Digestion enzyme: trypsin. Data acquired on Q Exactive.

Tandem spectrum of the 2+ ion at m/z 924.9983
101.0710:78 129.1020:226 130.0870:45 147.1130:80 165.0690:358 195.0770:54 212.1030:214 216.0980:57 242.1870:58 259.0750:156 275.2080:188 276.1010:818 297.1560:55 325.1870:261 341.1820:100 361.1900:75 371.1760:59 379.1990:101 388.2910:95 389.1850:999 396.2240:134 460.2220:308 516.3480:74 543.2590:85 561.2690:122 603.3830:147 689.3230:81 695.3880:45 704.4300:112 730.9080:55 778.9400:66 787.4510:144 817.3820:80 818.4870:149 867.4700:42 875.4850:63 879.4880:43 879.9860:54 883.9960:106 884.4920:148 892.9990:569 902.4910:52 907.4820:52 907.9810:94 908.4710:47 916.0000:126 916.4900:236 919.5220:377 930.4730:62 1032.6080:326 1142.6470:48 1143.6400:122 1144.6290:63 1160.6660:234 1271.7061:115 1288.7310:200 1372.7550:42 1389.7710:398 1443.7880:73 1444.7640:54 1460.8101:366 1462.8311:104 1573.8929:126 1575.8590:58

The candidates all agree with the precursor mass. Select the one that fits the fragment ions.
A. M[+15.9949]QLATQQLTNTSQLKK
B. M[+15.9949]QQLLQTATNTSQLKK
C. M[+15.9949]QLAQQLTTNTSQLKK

Choose A, M[+15.9949]QLATQQLTNTSQLKK. Matches (b and y ions) = 23 for A, 12 for B and 18 for C.

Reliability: confident
Matched peaks: {"y1": 147.11, "y2": 275.21, "y3": 388.29, "y4": 516.35, "y5": 603.38, "y6": 704.43, "y8": 919.52, "y9": 1032.61, "y10": 1160.67, "y11": 1288.73, "y12": 1389.77, "y12 2+": 695.39, "y13": 1460.81, "y13 2+": 730.91, "y14": 1573.89, "y14 2+": 787.45, "b2": 276.10, "b3": 389.19, "b4": 460.22, "b5": 561.27, "b6": 689.32, "b7": 817.38, "b8": 930.47, "y1-H2O": 129.10, "y1-NH3": 130.09, "y8-NH3": 902.49, "y10-H2O": 1142.65, "y10-NH3": 1143.64, "y11-NH3": 1271.71, "y12-NH3": 1372.76, "y13-NH3": 1443.79, "y14-NH3 2+": 778.94, "b2-CH4SO": 212.10, "b2-NH3": 259.08, "b3-CH4SO": 325.19, "b3-H2O": 371.18, "b4-CH4SO": 396.22, "b5-H2O": 543.26, "a3": 361.19, "parent-CH4SO 2+": 893.00, "parent-H2O 2+": 916.00, "parent-NH3 2+": 916.49, "int(TN)": 216.10, "int(LK)": 242.19, "Q immonium": 101.07}